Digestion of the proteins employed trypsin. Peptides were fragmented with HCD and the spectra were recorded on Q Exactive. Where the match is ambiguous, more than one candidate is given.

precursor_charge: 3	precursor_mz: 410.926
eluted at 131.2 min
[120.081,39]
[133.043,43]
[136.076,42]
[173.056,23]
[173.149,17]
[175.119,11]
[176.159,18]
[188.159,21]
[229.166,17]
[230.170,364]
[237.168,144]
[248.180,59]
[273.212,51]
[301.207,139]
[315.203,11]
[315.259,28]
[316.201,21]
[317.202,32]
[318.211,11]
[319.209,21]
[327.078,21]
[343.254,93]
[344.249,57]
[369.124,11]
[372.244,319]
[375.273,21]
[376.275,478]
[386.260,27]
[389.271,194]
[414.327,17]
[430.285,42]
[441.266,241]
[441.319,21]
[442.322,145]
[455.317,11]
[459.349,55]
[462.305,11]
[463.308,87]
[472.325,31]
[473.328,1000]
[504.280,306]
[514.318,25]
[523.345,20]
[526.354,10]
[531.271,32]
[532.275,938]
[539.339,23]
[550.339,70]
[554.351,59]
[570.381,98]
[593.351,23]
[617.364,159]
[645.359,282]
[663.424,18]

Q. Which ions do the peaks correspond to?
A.
376.28	y1
473.33	y2
237.17	y2^2
301.21	b1
372.24	b2
532.28	b3
645.36	b4
455.32	y2-H2O
273.21	a1
344.25	a2
504.28	a3
617.36	a4
133.04	immonium C(cam)
230.17	tag ion

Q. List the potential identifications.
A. [+229.1629]-AAC[+57.0215]LLPK[+229.1629] - very strong

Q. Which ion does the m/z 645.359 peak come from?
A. mz=645.359; ion=b4; description=the first 4 residues (AACL), charge 1+

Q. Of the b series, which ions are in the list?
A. b1, b2, b3 and b4.